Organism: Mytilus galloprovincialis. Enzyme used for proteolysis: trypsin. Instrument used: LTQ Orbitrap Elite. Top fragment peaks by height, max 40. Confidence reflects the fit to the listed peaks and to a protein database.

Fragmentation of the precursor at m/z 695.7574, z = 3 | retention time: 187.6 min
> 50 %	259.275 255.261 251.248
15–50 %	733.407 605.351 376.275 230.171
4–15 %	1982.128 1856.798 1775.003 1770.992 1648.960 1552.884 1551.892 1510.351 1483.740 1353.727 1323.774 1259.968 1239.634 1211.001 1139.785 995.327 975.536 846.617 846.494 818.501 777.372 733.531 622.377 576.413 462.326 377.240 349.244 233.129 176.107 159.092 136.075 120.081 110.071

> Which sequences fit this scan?
(+229.16)-FLDQLETYLK(+229.16)K(+229.16), probability 99%

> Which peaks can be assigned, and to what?
376.275 [y1] | 733.531 [y2] | 846.617 [y3] | 377.240 [b1] | 605.351 [b3] | 733.407 [b4] | 846.494 [b5] | 975.536 [b6] | 1239.634 [b8] | 349.244 [a1] | 462.326 [a2] | 818.501 [a5] | 120.081 [immonium F] | 136.075 [immonium Y] | 230.171 [intact tag]

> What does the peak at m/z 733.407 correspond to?
It is b4 at m/z 733.407: the first 4 residues (FLDQ), charge 1+.

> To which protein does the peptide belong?
Translin-associated factor X-interacting protein 1 N-terminal domain-containing protein (MGAL_10B065415, A0A8B6CKC8), residues 104 to 114.

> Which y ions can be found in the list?
y1, y2 and y3.

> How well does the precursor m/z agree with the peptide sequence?
Computed m/z 695.7569, giving +0.7 ppm error.